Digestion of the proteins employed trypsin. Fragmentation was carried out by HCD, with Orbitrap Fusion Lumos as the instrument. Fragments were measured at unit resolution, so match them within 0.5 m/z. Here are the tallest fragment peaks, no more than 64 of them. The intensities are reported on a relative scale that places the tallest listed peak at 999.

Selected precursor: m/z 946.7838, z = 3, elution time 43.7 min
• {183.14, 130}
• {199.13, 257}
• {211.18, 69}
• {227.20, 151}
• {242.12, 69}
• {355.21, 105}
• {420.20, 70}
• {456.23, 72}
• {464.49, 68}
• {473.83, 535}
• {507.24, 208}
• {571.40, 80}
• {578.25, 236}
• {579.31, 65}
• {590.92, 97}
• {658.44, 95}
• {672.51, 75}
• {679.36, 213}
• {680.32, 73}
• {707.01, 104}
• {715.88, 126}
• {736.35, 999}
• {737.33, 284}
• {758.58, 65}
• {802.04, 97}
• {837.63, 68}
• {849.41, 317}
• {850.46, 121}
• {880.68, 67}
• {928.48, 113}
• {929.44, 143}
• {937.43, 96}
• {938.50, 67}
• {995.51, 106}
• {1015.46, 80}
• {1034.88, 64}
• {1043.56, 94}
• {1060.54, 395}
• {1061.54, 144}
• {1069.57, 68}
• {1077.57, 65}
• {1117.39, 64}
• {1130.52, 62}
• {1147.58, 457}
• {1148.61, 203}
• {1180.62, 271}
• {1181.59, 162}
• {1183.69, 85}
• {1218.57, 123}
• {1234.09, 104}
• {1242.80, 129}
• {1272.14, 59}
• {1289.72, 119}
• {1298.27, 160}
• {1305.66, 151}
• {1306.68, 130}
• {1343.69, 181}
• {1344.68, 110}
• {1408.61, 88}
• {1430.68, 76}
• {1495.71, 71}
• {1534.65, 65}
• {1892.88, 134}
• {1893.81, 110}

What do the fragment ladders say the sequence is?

The precursor has m/z 946.7838 and charge 3+, which gives a neutral mass of 2837.330 Da.

Start at 19.018 (water plus a proton) and follow the y series from the C-terminus:
y ion 420.20: +401.18 = residues not identified by this step
y ion 507.24: +87.04 = S
y ion 578.25: +71.01 = A
y ion 679.36: +101.11 = T
y ion 736.35: +56.99 = G
y ion 849.41: +113.06 = L/I
y ion 1060.54: +211.13 = maybe N + P; order not shown
y ion 1147.58: +87.04 = S
y ion 1218.57: +70.99 = A
y ion 1305.66: +87.09 = S
y ion 1408.61: +102.95 = C
y ion 1495.71: +87.10 = S
Remainder from the last y ion to MH+: 1342.63 = residues not identified by this step

b series from the N-terminal end, starting value H+ (1.007):
b2 227.20: +226.19 = maybe E + P, or L/I + L/I; order not shown
b3 355.21: +128.01 = K/Q
b4 456.23: +101.02 = T
b5 571.40: +115.17 = D
b ion 1180.62: +609.22 = residues not identified by this step
b ion 1343.69: +163.07 = Y
b ion 1430.68: +86.99 = S
b ion 1892.88: +462.20 = residues not identified by this step

From b 1892.88, y 1060.54 and the neutral mass: 114.08 = N
From b 1892.88, y 849.41 and the neutral mass: 97.05 = P

Putting the steps together: [gap 226.19](K/Q)TD[gap 609.22]YSCSASNPLGTAS[gap 401.18]. This is not a full sequence. Mass does not tell L from I, so L stands for either.

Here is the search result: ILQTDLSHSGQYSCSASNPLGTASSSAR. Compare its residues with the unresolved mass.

226.19 Da is IL, whose residues add up to 226.168.
609.22 Da is LSHSGQ, whose residues add up to 609.287.
401.18 Da is SSAR, whose residues add up to 401.202.
Its calculated mass is 2837.325 Da, and the precursor gives 2837.330.

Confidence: 99%
Annotation: {"a2": 199.13, "b2": 227.20, "b3": 355.21, "y4": 420.20, "b4": 456.23, "y10^2+": 473.83, "y5": 507.24, "b5": 571.40, "y6": 578.25, "y6 isotope": 579.31, "b11^2+": 590.92, "b12^2+": 672.51, "y7": 679.36, "y7 isotope": 680.32, "b13-18^2+": 707.01, "b13^2+": 715.88, "y8": 736.35, "y8 isotope": 737.33, "b14-18^2+": 758.58, "b15-18^2+": 802.04, "b16-18^2+": 837.63, "y9": 849.41, "y9 isotope": 850.46, "y10-18": 928.48, "y10-17": 929.44, "b9 or b19^2+": 995.51, "y21^2+": 1034.88, "y11": 1060.54, "y11 isotope": 1061.54, "y12-17": 1130.52, "y12": 1147.58, "y12 isotope": 1148.61, "b11": 1180.62, "b11 isotope": 1181.59, "y13": 1218.57, "y25^2+": 1242.80, "y14": 1305.66, "b12": 1343.69, "b12 isotope": 1344.68, "y15": 1408.61, "b13": 1430.68, "y16": 1495.71, "b18": 1892.88, "b18 isotope": 1893.81}